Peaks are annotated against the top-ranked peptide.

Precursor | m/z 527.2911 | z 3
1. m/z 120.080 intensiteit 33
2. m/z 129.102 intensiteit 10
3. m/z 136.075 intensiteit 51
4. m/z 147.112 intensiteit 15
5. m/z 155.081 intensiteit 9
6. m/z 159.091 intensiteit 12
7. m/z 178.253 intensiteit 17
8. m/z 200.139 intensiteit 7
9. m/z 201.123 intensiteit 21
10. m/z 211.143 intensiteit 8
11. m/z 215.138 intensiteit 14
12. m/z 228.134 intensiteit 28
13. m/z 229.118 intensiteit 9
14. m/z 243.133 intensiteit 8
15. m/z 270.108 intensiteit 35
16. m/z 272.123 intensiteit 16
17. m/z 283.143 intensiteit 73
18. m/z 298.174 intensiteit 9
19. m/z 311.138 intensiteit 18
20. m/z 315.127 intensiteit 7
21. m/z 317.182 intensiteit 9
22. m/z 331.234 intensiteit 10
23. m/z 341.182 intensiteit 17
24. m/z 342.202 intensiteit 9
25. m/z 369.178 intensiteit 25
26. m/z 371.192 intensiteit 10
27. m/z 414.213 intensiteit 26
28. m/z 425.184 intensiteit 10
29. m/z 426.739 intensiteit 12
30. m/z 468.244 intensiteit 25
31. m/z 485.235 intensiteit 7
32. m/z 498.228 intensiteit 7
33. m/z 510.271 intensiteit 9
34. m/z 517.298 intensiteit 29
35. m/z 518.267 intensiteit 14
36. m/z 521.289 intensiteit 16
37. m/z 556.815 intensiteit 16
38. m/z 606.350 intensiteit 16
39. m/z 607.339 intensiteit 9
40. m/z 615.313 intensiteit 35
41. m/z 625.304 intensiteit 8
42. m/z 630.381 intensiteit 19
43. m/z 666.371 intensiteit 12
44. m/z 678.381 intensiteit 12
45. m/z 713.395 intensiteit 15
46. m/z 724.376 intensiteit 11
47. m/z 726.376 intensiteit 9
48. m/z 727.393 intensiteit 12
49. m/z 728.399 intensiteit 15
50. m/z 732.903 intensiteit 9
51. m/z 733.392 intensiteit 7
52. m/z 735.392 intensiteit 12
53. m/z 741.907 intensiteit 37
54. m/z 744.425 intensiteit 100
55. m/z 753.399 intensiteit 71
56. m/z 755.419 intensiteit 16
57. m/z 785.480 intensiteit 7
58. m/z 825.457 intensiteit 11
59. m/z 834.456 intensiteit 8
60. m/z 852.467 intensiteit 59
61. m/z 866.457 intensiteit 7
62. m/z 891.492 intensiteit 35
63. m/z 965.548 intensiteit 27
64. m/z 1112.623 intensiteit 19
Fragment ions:
120.080	imm F
129.102	y1-H2O
147.112	y1
155.081	b2
270.108	b3
272.123	internal GDV
341.182	a4
369.178	b4
371.192	internal GDVV
426.739	y7 2+
468.244	b5
521.289	prec-H2O 3+
556.815	y9 2+
606.350	y10 2+
615.313	b6
666.371	y5
713.395	y12 2+
728.399	b7
732.903	y13-H2O 2+
733.392	y13-NH3 2+
735.392	y6-H2O
741.907	y13 2+
753.399	y6
834.456	y7-H2O
852.467	y7
965.548	y8
1112.623	y9
Proposed peptide: PGDVVFIVSERPHK (very high, 99%)
PTMs: none
Precursor error: -0.2 ppm
Bonds covered: 10 of 13
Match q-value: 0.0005
Termini: one end was not made by the enzyme

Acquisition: Conditions of this sample: organism: Saccharomyces cerevisiae. The peptides result from digestion with trypsin. Fragment ions were generated by HCD.